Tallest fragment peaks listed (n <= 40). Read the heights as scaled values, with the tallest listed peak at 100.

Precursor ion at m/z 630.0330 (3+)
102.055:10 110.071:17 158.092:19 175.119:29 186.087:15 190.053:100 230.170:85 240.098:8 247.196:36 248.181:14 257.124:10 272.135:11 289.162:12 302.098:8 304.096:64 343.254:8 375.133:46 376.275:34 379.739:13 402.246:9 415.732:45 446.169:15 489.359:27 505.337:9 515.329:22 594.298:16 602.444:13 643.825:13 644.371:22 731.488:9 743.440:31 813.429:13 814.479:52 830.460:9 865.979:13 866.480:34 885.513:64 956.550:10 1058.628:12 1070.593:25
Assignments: y1 376.275, y2 489.359, y3 602.444, y4 731.488, y7 1058.628, b1 343.254, b5 830.460, b5^2 415.732, b9^2 643.825, b5-NH3 813.429, Imm-E 102.055, tag ion 230.170
What it could be:
* [+229.1629]-ISERDPTEEIIK[+229.1629] (firm)
Molecular formula: C77[13C]8H144N18[15N]2O27; Theoretical neutral mass: 1887.0719 Da; Precursor error: +2.8 ppm; Cleavages seen: 6 of 11; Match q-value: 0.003; Measured neutral mass: 1887.077 Da

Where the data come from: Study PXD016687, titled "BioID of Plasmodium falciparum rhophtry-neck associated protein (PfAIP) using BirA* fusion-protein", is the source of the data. Source organism: Plasmodium falciparum. Conditions of this sample: material: schizont-infected erythrocytes; genotype: PfAIP-2xFKBP-GFP with mCherry-FRB-BirA* ligase; extract: streptavidin enrichment of biotinylated proteins; method: TMT labelling, nanoLC-MS/MS Q Exactive Plus, positive DDA; mixed samples: rapalog-treated and untreated. The protease used was trypsin.